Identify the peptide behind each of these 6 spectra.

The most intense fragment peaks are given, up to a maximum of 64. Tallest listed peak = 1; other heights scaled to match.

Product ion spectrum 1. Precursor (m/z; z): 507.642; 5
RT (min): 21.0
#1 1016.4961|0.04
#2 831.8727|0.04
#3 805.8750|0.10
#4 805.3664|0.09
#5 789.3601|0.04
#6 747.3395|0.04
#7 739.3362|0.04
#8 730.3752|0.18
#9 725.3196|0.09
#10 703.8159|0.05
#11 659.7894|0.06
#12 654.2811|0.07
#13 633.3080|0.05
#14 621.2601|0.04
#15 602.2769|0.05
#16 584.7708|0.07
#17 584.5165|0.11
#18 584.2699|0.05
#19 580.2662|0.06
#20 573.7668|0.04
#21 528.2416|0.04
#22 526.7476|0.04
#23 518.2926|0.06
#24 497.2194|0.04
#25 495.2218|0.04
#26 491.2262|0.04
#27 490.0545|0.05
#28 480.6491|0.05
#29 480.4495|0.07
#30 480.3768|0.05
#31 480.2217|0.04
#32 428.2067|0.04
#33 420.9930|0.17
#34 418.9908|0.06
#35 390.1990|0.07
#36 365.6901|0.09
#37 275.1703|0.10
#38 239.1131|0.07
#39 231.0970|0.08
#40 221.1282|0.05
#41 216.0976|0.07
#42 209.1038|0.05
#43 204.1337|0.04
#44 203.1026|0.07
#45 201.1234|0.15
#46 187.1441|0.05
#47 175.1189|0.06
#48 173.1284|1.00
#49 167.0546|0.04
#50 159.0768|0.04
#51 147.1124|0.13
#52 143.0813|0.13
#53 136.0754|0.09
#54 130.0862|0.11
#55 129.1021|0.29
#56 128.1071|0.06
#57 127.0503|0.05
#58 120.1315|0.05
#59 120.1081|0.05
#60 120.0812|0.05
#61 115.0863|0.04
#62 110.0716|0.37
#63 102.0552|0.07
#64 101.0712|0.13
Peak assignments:
y1 +K 147.1124
y2 +G 204.1337
y3 +A 275.1703
y4 +D 390.1990
y5 +K 518.2926
y6 +D 633.3080
y7 +P 730.3752
y7++ 365.6901
y10 +SAQ 1016.4961
y12+++ +HE 428.2067
y15++ +PET 805.3664
b2 +SI 201.1234
b17+++ 602.2769
y1-H2O 129.1021
y1-NH3 130.0862
a2 173.1284
internal SA 159.0768
internal TE-CO 203.1026
internal AH 209.1038
internal SQ 216.0976
internal TE 231.0970
internal TH 239.1131
internal PDKDAG 584.2699
imm. Q 101.0712
imm. E 102.0552
imm. H 110.0716
y15++ isotope 805.8750
Interpretation: SITEAHSQAPETHESAQPDKDAGK
How sure: fairly high
Protein match: Protein slender lobes (sle, Q8INM3) | Observed mass: 2533.174 Da

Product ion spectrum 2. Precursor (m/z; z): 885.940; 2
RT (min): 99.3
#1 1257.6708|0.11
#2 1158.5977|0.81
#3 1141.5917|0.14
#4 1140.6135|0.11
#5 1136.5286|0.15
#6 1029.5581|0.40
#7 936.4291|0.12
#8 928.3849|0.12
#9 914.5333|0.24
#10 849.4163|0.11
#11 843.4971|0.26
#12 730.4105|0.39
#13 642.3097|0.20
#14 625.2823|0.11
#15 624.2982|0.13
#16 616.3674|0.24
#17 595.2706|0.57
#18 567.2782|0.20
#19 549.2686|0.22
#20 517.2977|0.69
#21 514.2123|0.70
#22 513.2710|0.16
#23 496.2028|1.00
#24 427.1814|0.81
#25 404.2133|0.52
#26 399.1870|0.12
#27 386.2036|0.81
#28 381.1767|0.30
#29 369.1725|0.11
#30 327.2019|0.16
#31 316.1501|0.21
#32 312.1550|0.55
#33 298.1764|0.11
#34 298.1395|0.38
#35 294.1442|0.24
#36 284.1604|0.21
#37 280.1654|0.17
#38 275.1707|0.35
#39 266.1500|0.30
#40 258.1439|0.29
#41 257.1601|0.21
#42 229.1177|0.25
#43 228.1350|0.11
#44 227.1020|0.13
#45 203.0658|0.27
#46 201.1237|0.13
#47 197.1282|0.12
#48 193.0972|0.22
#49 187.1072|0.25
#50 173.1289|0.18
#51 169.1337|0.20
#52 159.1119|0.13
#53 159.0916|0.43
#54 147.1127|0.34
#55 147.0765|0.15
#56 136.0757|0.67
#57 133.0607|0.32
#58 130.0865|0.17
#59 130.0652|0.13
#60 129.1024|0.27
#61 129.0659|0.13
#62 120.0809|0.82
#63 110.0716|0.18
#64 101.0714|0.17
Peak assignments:
y1 +K 147.1127
y2 +Q 275.1707
y3 +E 404.2133
y4 +I 517.2977
y5 +V 616.3674
y6 +N 730.4105
y7 +L 843.4971
y8 +A 914.5333
y9 +D 1029.5581
y10 +E 1158.5977
y11 +V 1257.6708
b3 +[Gln->pyro-Glu]-QSL 312.1550
b4 +D 427.1814
b5 +S 514.2123
b9 928.3849
y1-H2O 129.1024
y1-NH3 130.0865
y2-H2O 257.1601
y2-NH3 258.1439
y3-H2O 386.2036
b3-H2O 294.1442
b5-H2O 496.2028
b6-H2O 595.2706
a3 284.1604
a4 399.1870
internal SV-CO 159.1119
internal SL-CO 173.1289
internal SV 187.1072
internal SL 201.1237
internal DS 203.0658
internal LN 228.1350
internal LD 229.1177
internal SLD-H2O 298.1395
internal SLD 316.1501
internal LNV 327.2019
imm. Q 101.0714
Interpretation: [Gln->pyro-Glu]-QSLDSVEDALNVIEQK
How sure: high
Protein match: Large subunit GTPase 1 homolog (Ns3, Q9W590) | Observed mass: 1769.865 Da

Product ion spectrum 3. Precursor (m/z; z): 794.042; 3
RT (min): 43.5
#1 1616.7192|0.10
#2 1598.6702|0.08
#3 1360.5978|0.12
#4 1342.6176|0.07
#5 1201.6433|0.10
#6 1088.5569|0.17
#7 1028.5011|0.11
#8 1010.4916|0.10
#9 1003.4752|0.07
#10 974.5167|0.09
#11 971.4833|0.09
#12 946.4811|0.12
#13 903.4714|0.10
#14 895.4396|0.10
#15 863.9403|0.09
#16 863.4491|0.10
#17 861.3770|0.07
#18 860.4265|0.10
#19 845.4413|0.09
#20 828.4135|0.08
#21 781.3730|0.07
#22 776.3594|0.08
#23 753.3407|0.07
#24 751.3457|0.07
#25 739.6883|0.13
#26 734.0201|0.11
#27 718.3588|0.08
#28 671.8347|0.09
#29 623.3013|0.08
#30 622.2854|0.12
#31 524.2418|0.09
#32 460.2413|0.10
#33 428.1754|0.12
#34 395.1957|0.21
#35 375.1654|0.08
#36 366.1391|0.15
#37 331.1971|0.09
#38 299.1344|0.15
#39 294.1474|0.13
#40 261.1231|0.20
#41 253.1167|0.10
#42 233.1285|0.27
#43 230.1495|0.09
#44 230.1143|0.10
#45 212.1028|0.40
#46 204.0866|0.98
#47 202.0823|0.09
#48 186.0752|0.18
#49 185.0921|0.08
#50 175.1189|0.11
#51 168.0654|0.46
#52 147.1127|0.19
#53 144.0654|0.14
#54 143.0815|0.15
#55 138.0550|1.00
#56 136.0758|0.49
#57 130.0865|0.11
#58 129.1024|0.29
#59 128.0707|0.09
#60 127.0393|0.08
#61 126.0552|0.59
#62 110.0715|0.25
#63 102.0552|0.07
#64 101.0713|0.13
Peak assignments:
y1 +K 147.1127
y2 +M[Oxidation] 294.1474
y3 +T 395.1957
y4 +E 524.2418
y5 +V 623.3013
y7 +SA 781.3730
y9 +TQ 1010.4916
y17++ 895.4396
y19++ +SE 1003.4752
y21+++ +PN 739.6883
b2 +YP 261.1231
b3 +N 375.1654
b8 861.3770
y1-H2O 129.1024
y1-NH3 130.0865
y2-CH4SO 230.1495
y3-CH4SO 331.1971
y4-CH4SO 460.2413
y9-CH4SO 946.4811
y19-CH4SO++ 971.4833
a2 233.1285
internal PNS 299.1344
internal PNSE 428.1754
imm. Q 101.0713
imm. E 102.0552
imm. H 110.0715
imm. Y 136.0758
Interpretation: YPNSEAAQLATSHTQSAVETM[Oxidation]K
How sure: high
Protein match: ATP-dependent RNA helicase (cg9143, Q6NQY9) | Observed mass: 2379.104 Da

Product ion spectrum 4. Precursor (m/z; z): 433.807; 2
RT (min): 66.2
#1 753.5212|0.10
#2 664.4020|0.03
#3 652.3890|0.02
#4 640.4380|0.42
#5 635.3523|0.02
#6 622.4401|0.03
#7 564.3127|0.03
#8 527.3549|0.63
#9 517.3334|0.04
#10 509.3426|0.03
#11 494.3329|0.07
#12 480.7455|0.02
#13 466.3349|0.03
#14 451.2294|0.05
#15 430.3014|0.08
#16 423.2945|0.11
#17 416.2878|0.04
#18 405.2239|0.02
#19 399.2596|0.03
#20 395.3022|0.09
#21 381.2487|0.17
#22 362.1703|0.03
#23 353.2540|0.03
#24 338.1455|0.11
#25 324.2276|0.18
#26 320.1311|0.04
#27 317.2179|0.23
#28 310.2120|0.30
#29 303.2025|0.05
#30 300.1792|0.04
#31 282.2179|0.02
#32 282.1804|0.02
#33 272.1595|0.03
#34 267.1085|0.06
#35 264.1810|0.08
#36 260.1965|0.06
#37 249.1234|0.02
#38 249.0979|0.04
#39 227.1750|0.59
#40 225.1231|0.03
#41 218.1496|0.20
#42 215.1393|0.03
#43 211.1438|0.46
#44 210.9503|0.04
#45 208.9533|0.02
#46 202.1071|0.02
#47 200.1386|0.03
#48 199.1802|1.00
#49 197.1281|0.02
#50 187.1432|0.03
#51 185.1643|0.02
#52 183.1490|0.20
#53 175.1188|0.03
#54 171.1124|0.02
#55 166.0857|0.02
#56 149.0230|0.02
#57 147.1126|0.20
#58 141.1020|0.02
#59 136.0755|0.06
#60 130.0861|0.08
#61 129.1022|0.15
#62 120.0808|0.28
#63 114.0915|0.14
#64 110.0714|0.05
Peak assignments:
y1 +K 147.1126
y2 +A 218.1496
y3 +V 317.2179
y4 +L 430.3014
y5 +P 527.3549
y5++ 264.1810
y6 +L 640.4380
y7 +L 753.5212
b2 +LL 227.1750
y1-H2O 129.1022
y1-NH3 130.0861
y2-H2O 200.1386
a2 199.1802
internal VA 171.1124
internal LP-CO 183.1490
internal LP 211.1438
internal PLV 310.2120
internal LLP 324.2276
internal PLVA 381.2487
internal LPLV 423.2945
Interpretation: LLLPLVAK
How sure: high
Protein match: Nucleolar protein 14 homolog (l(3)07882, Q9VEJ2) | Observed mass: 865.599 Da

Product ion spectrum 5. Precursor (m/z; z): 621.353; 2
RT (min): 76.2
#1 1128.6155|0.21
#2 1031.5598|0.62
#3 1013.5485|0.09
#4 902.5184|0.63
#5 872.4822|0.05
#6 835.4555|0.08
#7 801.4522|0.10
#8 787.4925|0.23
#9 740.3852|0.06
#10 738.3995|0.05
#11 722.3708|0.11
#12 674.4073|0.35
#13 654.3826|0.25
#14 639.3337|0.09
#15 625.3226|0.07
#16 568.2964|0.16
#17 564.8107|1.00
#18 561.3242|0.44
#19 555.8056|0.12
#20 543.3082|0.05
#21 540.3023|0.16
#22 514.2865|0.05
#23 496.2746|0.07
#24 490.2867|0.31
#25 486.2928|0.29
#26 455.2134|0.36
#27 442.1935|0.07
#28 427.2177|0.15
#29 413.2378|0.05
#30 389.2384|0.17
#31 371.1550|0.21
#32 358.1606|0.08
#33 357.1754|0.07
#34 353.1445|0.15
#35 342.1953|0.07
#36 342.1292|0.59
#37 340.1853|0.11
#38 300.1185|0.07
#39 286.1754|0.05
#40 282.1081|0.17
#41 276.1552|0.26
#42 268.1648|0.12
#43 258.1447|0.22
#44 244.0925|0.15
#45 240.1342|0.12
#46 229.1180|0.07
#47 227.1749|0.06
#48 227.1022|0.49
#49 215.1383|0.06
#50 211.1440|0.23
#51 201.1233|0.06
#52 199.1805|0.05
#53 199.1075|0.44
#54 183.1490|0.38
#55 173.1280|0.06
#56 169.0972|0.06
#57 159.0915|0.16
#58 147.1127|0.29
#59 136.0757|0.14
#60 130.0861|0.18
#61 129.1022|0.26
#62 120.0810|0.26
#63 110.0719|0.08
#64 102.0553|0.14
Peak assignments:
y1 +K 147.1127
y2 +E 276.1552
y3 +L 389.2384
y4 +T 490.2867
y5 +A 561.3242
y6 +L 674.4073
y7 +L 787.4925
y8 +D 902.5184
y9 +E 1031.5598
y10 +P 1128.6155
y10++ 564.8107
b2 +LP 211.1440
b3 +E 340.1853
b4 +D 455.2134
b5 +L 568.2964
y1-H2O 129.1022
y1-NH3 130.0861
y2-H2O 258.1447
y5-H2O 543.3082
y9-H2O 1013.5485
y10-H2O++ 555.8056
b8-H2O 835.4555
a2 183.1490
a4 427.2177
a5 540.3023
internal PE-CO 199.1075
internal LL-CO 199.1805
internal DL-CO 201.1233
internal TL 215.1383
internal PE 227.1022
internal LL 227.1749
internal DL 229.1180
internal LAT-H2O 268.1648
internal LAT 286.1754
internal PED 342.1292
internal EDL 358.1606
internal DLLA 413.2378
internal PEDLLA 639.3337
imm. E 102.0553
Interpretation: LPEDLLATLEK
How sure: high
Protein match: CG9135 protein (Dmel\CG9135, Q9VMI5) | Observed mass: 1240.691 Da

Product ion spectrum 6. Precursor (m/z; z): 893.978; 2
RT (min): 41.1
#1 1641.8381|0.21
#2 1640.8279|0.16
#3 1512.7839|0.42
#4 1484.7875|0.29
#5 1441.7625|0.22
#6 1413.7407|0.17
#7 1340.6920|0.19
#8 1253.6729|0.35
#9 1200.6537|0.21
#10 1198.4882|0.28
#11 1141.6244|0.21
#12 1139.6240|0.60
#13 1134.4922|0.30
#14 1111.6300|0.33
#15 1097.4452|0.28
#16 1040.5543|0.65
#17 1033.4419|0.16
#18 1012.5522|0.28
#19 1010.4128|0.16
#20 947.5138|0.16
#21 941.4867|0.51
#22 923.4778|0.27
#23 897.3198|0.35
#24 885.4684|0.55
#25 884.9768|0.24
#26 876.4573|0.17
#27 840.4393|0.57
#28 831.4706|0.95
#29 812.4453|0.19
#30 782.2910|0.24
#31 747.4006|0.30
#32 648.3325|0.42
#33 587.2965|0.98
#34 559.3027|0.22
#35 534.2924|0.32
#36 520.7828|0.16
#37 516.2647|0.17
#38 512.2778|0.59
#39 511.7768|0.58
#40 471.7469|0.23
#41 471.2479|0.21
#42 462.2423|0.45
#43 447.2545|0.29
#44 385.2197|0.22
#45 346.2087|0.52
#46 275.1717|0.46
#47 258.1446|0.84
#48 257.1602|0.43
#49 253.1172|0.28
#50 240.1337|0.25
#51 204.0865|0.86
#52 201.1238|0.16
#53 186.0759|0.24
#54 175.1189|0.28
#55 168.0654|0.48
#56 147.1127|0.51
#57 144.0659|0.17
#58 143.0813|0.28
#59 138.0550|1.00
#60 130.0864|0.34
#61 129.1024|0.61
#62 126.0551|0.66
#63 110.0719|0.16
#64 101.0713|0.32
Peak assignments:
y1 +K 147.1127
y2 +Q 275.1717
y3 +A 346.2087
y4 +T 447.2545
y5 +S 534.2924
y6 +N 648.3325
y7 +V 747.4006
y9 +TV 947.5138
y12 +PGV 1200.6537
b3 +RVE 385.2197
b4 +M 516.2647
b5 +A 587.2965
b8 +PGV 840.4393
b9 +T 941.4867
b9++ 471.2479
b10 +V 1040.5543
b10++ 520.7828
b11 +V 1139.6240
b12 +N 1253.6729
b13 +S 1340.6920
b15 +TA 1512.7839
b16 +Q 1640.8279
y1-H2O 129.1024
y1-NH3 130.0864
y2-H2O 257.1602
y2-NH3 258.1446
b9-H2O 923.4778
b9-H2O++ 462.2423
b10-H2O++ 511.7768
a5 559.3027
a8 812.4453
a11 1111.6300
a15 1484.7875
precursor-H2O++ 884.9768
precursor-NH3++ 885.4684
internal VT 201.1238
imm. Q 101.0713
b9++ isotope 471.7469
b10-H2O++ isotope 512.2778
b16 isotope 1641.8381
Interpretation: RVEMAPGVTVVNSTAQK
How sure: high
Protein match: Large ribosomal subunit protein uL6 (RpL9, P50882) | Observed mass: 1785.941 Da

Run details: Sample organism: Drosophila melanogaster. Peptides were produced with trypsin as the protease. Fragmentation: HCD; instrument: Q Exactive.